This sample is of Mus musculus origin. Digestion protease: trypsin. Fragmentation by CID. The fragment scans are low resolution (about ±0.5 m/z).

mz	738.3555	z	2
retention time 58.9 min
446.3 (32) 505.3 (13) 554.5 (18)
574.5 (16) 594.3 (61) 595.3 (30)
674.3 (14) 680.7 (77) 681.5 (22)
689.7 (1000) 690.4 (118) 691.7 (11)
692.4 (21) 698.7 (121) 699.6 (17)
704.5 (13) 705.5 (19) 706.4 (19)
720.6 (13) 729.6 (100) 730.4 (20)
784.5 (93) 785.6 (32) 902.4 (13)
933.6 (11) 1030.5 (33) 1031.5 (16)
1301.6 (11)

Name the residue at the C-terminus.
Arginine, R.

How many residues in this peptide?
It contains 12 residues.

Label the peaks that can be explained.
446.3 [y4] | 784.5 [y7] | 692.4 [b5] | 1030.5 [b8] | 1301.6 [b11] | 594.3 [b5-H3PO4] | 674.3 [b5-H2O] | 689.7 [precursor-H3PO4++] | 729.6 [precursor-H2O++] | 595.3 [b5-H3PO4 isotope] | 785.6 [y7 isotope] | 1031.5 [b8 isotope]

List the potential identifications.
(pyro)-QQERS(ph)PLQSLAR
How sure: almost certain, 99%

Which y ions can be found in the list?
y4 and y7.